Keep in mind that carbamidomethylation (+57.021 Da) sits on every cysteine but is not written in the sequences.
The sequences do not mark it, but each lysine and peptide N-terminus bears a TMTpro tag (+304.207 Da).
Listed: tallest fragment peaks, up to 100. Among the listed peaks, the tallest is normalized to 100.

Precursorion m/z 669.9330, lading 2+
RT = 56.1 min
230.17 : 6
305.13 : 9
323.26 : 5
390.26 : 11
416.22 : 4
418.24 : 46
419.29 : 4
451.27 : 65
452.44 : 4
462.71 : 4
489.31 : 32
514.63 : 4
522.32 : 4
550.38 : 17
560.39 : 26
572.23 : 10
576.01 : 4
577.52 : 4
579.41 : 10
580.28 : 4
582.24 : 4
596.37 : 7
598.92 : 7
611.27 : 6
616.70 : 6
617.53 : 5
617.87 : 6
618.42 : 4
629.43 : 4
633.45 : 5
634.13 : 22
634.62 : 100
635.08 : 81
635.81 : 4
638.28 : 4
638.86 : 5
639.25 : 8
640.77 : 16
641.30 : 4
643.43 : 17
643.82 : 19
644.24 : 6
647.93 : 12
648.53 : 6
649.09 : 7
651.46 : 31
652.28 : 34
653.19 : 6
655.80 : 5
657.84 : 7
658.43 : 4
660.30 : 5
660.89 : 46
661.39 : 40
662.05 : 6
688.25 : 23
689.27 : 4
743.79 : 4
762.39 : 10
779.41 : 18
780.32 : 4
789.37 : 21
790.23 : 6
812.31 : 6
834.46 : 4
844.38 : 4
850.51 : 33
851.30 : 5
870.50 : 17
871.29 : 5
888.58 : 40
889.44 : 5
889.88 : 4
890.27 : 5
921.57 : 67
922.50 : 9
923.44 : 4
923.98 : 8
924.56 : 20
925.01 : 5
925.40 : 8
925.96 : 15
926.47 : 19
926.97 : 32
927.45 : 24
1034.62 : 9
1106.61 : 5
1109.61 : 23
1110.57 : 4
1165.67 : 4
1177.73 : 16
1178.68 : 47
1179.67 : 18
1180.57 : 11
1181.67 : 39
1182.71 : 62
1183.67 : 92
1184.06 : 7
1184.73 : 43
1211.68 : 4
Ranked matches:
1) LAAQTVK - 0.99
Molecular formula: C48[13C]14H109N11[15N]4O16
Cleavages seen: 6 of 6
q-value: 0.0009
Species: Streptomyces formicae
Order taken from the database: none
Fragment assignments: y6 = 921.57 | y1 = 451.27 | b1 = 418.24 | precursor-H2O^2+ = 660.89 | b6 = 888.58 | y5 = 850.51 | b2 = 489.31 | y3 = 651.46 | b3 = 560.39 | b5 = 789.37 | y4 = 779.41 | b6-H2O = 870.50 | y2 = 550.38 | a1 = 390.26 | y4-NH3 = 762.39 | y6 isotope = 922.50 | b5 isotope = 790.23 | y3-H2O = 633.45 | b6 isotope = 889.44 | b1 isotope = 419.29 | y4 isotope = 780.32 | y1 isotope = 452.44

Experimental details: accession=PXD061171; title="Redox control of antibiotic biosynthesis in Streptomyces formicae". The sample originates from Streptomyces formicae. Recorded for this sample: material: whole-cell biomass; medium: SFM agar; time: 5 days growth. Cleaved with trypsin. Setup: Orbitrap Eclipse, CID. MS2 resolution: low (0.5 m/z tolerance).